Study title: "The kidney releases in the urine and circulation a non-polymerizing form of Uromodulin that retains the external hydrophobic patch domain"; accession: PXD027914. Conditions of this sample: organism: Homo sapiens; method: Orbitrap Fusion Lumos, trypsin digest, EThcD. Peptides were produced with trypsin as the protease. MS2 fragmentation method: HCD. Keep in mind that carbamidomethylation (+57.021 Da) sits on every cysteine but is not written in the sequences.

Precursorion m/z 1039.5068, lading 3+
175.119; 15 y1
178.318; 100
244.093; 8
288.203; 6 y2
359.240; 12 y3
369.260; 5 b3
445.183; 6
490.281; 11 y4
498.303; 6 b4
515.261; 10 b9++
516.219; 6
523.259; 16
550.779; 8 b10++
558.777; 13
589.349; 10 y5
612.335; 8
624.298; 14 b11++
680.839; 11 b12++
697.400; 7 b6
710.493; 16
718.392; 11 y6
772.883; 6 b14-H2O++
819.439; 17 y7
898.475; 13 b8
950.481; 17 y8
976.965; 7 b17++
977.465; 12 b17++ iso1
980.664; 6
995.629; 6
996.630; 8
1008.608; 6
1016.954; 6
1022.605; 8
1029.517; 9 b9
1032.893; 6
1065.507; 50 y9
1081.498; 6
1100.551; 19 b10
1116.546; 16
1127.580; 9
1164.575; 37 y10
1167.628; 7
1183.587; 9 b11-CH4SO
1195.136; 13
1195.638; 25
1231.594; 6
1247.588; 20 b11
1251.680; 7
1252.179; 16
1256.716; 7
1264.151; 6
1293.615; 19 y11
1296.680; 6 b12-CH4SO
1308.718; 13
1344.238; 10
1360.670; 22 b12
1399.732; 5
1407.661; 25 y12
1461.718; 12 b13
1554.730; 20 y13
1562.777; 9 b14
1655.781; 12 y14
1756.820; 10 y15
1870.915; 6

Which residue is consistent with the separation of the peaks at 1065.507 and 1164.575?
That is a gap of 99.068, so it matches valine (V) (residue mass 99.068).

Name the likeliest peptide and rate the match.
RLVEAQSNMAM(+15.99)LTTFNEVDMTEVMALR, 85%; RLVEAQSNM(+15.99)AMLTTFNEVDMTEVMALR, 15%
Probably mixed in: AGDIAALIGMKDVTTGETLCDAAKPIILVR (3+), giving b3 244.093, b7 612.335, y6 710.493, y9 980.664